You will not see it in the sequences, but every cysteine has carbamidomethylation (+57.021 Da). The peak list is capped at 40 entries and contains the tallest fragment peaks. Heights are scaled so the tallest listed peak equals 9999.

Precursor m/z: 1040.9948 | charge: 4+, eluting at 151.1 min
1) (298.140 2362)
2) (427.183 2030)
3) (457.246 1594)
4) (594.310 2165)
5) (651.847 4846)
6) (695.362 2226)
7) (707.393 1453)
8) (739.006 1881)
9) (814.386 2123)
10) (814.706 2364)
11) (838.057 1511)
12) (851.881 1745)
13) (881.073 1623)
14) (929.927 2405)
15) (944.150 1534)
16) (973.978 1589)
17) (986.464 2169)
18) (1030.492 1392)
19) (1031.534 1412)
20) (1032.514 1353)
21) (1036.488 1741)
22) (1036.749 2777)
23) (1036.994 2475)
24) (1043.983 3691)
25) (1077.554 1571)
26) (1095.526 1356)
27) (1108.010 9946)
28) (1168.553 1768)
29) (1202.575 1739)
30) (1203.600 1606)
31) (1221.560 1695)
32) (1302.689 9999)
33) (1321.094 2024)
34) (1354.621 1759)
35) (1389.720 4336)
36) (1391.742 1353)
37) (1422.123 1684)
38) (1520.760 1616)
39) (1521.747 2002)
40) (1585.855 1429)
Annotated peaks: y10 1302.689; b19²⁺ 1108.010; y10²⁺ 651.847; y11 1389.720; b18²⁺ 1043.983; p-NH3⁴⁺ 1036.749; p-NH3⁴⁺ 13C 1036.994; b16²⁺ 929.927; internal PEA 298.140; y11²⁺ 695.362; b17²⁺ 986.464; y4 594.310; b21³⁺ 814.386; internal PEAE 427.183; b23²⁺ 1321.094; b19³⁺ 739.006; b14²⁺ 851.881; p-H2O⁴⁺ 1036.488; b23³⁺ 881.073; y12 1520.760; y3 457.246; y16²⁺ 973.978; b22³⁺ 838.057; y5 707.393; y18²⁺ 1095.526
Rank 1: STVHDQEHIM(+15.99)EHLEGVIDQPEAEMSPQELQLHYFK
Estimated confidence: 90%
Mods: oxidation on M10
Elemental formula: C181H274N48O61S2
Matched intensity: 74%
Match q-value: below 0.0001
Source protein: Multiple coagulation factor deficiency protein 2 homolog (Mcfd2, Q8K5B2)
Measured neutral mass: 4159.950 Da

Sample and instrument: Species of origin: Mus musculus. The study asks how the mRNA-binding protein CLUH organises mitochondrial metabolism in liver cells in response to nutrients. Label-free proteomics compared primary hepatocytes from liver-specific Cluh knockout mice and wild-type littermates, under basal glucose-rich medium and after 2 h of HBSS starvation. The sample: material: primary hepatocytes; genotype: liver-specific Cluh knockout. Proteins were cut into peptides with trypsin. MS instrument: Q Exactive | fragmentation: HCD.